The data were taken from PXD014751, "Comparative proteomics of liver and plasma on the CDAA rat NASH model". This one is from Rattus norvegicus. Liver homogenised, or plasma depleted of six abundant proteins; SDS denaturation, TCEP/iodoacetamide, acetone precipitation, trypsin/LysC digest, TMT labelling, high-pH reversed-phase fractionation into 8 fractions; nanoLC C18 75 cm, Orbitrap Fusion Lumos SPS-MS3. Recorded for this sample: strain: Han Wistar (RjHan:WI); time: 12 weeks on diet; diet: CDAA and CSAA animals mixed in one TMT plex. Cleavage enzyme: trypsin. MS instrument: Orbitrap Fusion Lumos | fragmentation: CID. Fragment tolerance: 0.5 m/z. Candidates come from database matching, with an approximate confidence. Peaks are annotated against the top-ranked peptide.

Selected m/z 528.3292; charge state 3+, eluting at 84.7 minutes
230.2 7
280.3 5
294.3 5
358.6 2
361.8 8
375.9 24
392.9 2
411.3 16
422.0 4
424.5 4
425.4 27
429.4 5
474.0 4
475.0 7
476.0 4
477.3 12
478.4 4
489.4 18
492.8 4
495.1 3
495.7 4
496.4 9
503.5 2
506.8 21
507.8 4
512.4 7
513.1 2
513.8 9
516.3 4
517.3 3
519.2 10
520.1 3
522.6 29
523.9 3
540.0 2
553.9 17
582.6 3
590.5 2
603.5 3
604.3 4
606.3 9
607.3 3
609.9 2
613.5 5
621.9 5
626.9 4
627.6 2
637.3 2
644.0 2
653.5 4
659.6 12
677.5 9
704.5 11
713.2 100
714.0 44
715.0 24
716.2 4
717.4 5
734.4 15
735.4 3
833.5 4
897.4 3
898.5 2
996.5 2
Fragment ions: {"477.3": "y2 +TK[TMT6plex]", "606.3": "y3 +E", "734.4": "y4 +Q", "833.5": "y5 +V", "996.5": "y6 +Y", "375.9": "b2^2 +[TMT6plex]-K[TMT6plex]Y", "425.4": "b3^2 +V", "489.4": "b4^2 +Q", "553.9": "b5^2 +E", "604.3": "b6^2 +T", "522.6": "precursor-18^3", "478.4": "y2 isotope", "607.3": "y3 isotope", "735.4": "y4 isotope"}
Match: [TMT6plex]-K[TMT6plex]YVQETK[TMT6plex]
Confidence: 99%
Mods: a TMT 6/10/11-plex tag on the N-terminus, a TMT 6/10/11-plex tag on K1 and a TMT 6/10/11-plex tag on K7
Error: -2.6 ppm
Intensity explained: 29%
Cleavages seen: 6 of 6